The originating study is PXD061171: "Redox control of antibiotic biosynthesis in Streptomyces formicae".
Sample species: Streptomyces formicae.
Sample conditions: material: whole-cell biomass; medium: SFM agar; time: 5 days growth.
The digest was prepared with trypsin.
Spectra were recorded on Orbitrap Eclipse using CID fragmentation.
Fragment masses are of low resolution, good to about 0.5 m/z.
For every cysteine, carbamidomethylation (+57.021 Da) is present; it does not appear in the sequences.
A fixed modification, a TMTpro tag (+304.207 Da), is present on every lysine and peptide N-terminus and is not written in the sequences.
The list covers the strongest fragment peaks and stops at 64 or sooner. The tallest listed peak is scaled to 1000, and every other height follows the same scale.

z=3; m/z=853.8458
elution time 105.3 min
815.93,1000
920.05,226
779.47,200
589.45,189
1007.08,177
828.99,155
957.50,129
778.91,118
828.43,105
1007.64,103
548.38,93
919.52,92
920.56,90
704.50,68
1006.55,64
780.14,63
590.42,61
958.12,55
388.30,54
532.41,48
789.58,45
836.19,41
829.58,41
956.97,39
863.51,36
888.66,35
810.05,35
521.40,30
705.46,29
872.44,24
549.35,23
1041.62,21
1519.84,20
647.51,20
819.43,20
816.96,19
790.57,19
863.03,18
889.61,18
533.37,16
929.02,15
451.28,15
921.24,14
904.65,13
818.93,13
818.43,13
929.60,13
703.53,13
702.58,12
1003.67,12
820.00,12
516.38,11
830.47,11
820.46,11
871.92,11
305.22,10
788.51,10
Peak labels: 548.38 [y2] | 549.35 [y2 13C] | 704.50 [y4] | 705.46 [y4 13C] | 815.93 [y13^2] | 828.43 [b13^2] | 919.52 [b15-18^2] | 957.50 [b16^2] | 1007.08 [b17^2]
Assignment: VVVLDVGELDNVVSLGVKP
P(correct): 0.90
Modifications: only the fixed ones
Calculated monoisotopic mass: 2558.5180 Da
Error: -1.0 ppm
Protein: Iron(III) dicitrate transport system, periplasmic iron-binding protein FecB (KY5_2361c, A0A291Q6N9)
Precursor neutral mass: 2558.516 Da
Cleavage: one end was not made by the enzyme
Order taken from the database: V1-V6, G7-V13, S14-L15, K18-P19